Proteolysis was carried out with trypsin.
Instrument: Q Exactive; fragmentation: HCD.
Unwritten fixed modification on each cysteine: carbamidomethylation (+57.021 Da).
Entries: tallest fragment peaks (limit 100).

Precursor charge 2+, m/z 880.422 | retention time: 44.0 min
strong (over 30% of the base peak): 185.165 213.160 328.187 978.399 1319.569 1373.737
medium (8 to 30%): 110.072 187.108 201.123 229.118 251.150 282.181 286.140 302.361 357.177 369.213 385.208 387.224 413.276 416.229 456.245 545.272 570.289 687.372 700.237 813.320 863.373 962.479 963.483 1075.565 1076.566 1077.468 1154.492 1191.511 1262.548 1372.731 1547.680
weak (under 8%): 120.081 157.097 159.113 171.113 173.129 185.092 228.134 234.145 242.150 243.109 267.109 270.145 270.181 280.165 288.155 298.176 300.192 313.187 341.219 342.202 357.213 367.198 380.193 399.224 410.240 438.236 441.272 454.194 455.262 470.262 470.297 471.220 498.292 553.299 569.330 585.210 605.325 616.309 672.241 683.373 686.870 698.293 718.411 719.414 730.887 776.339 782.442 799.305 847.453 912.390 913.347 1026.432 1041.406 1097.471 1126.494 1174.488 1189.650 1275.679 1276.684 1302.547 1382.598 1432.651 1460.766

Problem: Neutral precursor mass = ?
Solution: First m/z − 1.00728, then × 2: 1758.829 Da.

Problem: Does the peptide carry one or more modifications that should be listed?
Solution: No, nothing to report.

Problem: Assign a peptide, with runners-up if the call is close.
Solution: VIDLGANVDSCAEHLF, confident, 99%

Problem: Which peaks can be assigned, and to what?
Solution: 110.072 (imm H) | 120.081 (imm F) | 171.113 (int. LG) | 185.165 (a2) | 201.123 (int. ID-CO) | 213.160 (b2) | 229.118 (int. ID) | 242.150 (int. LGA) | 243.109 (int. GAN) | 251.150 (int. HL) | 267.109 (int. EH) | 286.140 (int. DLG) | 300.192 (a3) | 328.187 (b3) | 342.202 (int. IDL) | 357.177 (int. DLGA) | 380.193 (int. EHL) | 399.224 (int. IDLG) | 413.276 (a4) | 416.229 (y3) | 441.272 (b4) | 470.297 (a5) | 498.292 (b5) | 545.272 (y4) | 569.330 (b6) | 616.309 (y5) | 683.373 (b7) | 776.339 (y6) | 782.442 (b8) | 863.373 (y7) | 978.399 (y8) | 1077.468 (y9) | 1174.488 (y10-NH3) | 1191.511 (y10) | 1262.548 (y11) | 1302.547 (y12-NH3) | 1319.569 (y12) | 1432.651 (y13) | 1547.680 (y14)